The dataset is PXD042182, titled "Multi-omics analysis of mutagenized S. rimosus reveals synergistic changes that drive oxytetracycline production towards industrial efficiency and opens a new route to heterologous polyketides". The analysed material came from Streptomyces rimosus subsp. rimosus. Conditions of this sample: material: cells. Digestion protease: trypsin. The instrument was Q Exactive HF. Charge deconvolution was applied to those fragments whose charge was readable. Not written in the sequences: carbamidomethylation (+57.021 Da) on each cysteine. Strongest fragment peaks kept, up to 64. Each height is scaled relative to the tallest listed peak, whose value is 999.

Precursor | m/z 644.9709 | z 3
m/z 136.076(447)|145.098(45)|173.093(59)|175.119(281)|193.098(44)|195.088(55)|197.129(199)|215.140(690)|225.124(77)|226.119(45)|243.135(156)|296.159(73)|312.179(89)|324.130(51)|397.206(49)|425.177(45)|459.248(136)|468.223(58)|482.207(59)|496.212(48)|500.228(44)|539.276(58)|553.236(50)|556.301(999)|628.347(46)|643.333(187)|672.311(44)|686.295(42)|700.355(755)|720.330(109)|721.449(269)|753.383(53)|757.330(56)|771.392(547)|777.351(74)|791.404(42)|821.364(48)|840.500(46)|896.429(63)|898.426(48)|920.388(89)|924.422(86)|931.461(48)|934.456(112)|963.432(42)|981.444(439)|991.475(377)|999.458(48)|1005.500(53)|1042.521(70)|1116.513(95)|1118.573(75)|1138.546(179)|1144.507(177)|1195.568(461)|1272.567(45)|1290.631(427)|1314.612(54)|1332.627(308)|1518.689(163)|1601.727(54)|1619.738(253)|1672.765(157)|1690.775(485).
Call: ELATGEHGFGYAGSPFHR [99%]
Modifications: none
Chemical formula: C87H121N25O26
Calculated mass: 1931.8915 Da
Mass error: -0.3 ppm
Species: Streptomyces rimosus
Measured neutral mass: 1931.891 Da
Residues whose order the peaks leave open: E1-L2, G5-E6
Labelled peaks:
175.119: y1
312.179: y2
459.248: y3
556.301: y4
643.333: y5
700.355: y6
771.392: y7
934.456: y8
991.475: y9
1138.546: y10
1195.568: y11
1332.627: y12
1518.689: y14
1619.738: y15
1690.775: y16
243.135: b2
999.458: b10
500.228: b10++
539.276: y4-NH3
753.383: y7-H2O
1314.612: y12-H2O
1601.727: y15-H2O
1672.765: y16-H2O
225.124: b2-H2O
296.159: b3-H2O
397.206: b4-H2O
720.330: b7-H2O
777.351: b8-H2O
924.422: b9-H2O
981.444: b10-H2O
1144.507: b11-H2O
1272.567: b13-H2O
215.140: a2
145.098: internal AT-CO
173.093: internal AT
195.088: internal HG
324.130: internal GEH
425.177: internal TGEH
136.076: immonium Y